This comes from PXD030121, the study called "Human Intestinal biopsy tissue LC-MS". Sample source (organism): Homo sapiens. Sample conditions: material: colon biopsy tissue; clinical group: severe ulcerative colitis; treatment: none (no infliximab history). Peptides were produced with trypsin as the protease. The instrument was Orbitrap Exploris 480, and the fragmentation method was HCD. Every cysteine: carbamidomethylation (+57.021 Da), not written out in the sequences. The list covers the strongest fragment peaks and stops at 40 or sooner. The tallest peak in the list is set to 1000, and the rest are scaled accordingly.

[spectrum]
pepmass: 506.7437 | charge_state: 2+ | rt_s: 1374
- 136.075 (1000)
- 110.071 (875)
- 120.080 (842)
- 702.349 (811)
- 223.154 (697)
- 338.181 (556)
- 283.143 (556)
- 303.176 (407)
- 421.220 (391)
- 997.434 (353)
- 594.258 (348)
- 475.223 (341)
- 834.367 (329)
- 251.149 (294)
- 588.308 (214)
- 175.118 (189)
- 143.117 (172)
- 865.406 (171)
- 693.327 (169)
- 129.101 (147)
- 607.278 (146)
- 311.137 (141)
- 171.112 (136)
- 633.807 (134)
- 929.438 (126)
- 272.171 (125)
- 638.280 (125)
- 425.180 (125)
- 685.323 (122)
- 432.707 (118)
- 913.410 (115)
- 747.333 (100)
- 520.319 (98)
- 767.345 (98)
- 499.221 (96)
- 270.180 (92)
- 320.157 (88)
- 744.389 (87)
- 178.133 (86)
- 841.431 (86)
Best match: FYNIGDQR
Confidence: almost certain
Runners-up: -
Modifications: none
Chemical formula: C45H65N13O14
Monoisotopic mass: 1011.4774 Da
Precursor error: -4.5 ppm
Intensity explained: 47%
Cleavages seen: 6 of 7
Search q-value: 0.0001
Protein: Target of Nesh-SH3 (ABI3BP, Q7Z7G0)
Order not fixed by the main ion series: G5-D6
Labelled peaks: 175.12 y1, 303.18 y2, 475.22 y4, 588.31 y5, 702.35 y6, 865.41 y7, 311.14 b2, 425.18 b3, 685.32 y6-NH3, 283.14 a2, 143.12 int IG-CO, 171.11 int IG, 120.08 imm(F), 136.08 imm(Y)